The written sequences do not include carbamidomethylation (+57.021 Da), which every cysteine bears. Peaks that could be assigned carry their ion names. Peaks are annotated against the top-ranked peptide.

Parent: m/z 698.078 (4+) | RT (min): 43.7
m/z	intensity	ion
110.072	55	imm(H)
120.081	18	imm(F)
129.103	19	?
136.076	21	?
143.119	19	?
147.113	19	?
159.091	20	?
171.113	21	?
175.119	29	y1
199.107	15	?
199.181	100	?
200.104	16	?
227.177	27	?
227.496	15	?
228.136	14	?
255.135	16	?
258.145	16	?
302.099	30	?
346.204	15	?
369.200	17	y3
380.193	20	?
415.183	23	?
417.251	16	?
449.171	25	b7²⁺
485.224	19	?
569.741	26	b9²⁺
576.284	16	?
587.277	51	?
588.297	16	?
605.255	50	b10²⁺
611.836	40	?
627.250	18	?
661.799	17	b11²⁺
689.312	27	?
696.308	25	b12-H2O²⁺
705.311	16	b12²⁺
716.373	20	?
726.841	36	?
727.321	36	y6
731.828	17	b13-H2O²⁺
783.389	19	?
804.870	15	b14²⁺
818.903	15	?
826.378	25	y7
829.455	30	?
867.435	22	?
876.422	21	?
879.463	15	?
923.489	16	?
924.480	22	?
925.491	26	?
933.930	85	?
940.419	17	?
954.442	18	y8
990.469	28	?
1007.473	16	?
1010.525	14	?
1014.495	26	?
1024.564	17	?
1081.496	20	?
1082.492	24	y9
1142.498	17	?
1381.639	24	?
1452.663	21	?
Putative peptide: HCAFEHDIQALSAQVQQVQDDGHR 99%
Mods: only the fixed ones
Chemical formula: C116H177N39O40S
Taxon: Bos taurus
Measured neutral mass: 2788.283 Da
Residues whose order the peaks leave open: H1-D7, I8-Q9, A13-Q14, Q19-D21, G22-H23

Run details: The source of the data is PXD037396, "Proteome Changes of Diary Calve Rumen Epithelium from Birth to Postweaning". Taxonomy: Bos taurus. Recorded for this sample: strain: Holstein; material: rumen epithelium. Cleaved with trypsin. The fragmentation method was HCD, and the measurements were made on Q Exactive HF.